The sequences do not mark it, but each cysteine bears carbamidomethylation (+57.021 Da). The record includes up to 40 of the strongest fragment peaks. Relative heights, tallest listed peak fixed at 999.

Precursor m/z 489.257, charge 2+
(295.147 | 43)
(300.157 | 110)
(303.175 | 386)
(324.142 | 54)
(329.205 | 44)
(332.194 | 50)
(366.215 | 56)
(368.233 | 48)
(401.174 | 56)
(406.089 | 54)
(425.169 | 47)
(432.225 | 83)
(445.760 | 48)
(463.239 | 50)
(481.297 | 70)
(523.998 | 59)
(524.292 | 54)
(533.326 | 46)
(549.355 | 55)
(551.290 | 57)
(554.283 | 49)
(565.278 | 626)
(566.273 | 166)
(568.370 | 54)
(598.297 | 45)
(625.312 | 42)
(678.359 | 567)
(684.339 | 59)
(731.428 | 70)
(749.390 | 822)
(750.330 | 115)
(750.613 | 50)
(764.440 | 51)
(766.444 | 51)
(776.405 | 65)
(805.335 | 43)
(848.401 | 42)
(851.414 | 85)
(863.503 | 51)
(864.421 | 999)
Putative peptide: IDALFDQR
Probability correct: 99%
Elemental formula: C43H68N12O14
Theoretical neutral mass: 976.4978 Da
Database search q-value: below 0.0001
Source protein: Translocation and assembly module TamB C-terminal domain-containing protein (SAMN05444388_11394, A0A1M5UCF7)
Position in protein: 583-590
Neutral mass: 976.499 Da
Residues the ladder does not order: F5-D6, Q7-R8
Fragment ions:
* 300.157 = b3
* 303.175 = y2
* 401.174 = y3-NH3
* 565.278 = y4
* 678.359 = y5
* 749.390 = y6
* 864.421 = y7

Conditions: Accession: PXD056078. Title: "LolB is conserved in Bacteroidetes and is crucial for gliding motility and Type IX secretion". The sample under study is from Flavobacterium johnsoniae. Proteolysis: trypsin. The instrument used was timsTOF Pro.